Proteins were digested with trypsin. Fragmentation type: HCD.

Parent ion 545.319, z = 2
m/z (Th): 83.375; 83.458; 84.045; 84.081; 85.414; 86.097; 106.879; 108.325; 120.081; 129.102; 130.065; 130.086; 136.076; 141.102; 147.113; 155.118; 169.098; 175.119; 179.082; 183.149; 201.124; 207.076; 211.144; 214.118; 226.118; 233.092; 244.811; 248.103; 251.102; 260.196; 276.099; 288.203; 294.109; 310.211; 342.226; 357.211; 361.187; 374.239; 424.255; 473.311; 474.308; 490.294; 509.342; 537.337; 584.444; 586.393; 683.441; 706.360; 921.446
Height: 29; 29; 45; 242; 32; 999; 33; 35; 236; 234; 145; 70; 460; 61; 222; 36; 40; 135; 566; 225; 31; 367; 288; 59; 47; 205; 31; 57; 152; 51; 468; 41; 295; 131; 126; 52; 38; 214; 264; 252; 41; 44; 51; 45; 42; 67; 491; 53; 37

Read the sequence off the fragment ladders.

Given a precursor m/z of 545.319 and a charge of 2+, the neutral mass equals 1088.623 Da.

y series, C-terminal residue first, counted from water plus a proton (19.018):
y1 147.113: +128.095 = K
y2 260.196: +113.083 = L/I
y3 374.239: +114.043 = N
y4 473.311: +99.072 = V
y5 586.393: +113.082 = L/I
y6 683.441: +97.048 = P
Step from the last y ion to MH+: 406.19 = an unread stretch

b series, read from the N-terminus, starting from a proton (1.007):
b1 207.076: +206.069 = Y with the terminal +43.01
b2 294.109: +87.033 = S

From b 294.109, y 683.441 and the neutral mass: 113.09 = L/I

(carb)-YSLPIVNLK is the matched peptide, and its calculated mass is 1088.623 Da. The ladders do not distinguish L from I.

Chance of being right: 99%
Fragment assignments:
ion	m/z
K-NH3 immonium	84.081
L/I immonium	86.097
y1-H2O	129.102
y1-NH3	130.086
Y immonium	136.076
y1	147.113
a1	179.082
internal LP-CO	183.149
internal SL	201.124
b1	207.076
internal LP	211.144
internal VN	214.118
y2	260.196
b2-H2O	276.099
b2	294.109
internal PIV	310.211
y6++	342.226
y3-NH3	357.211
y3	374.239
internal PIVN	424.255
y4	473.311
internal PIVNL	537.337
y5	586.393
y6	683.441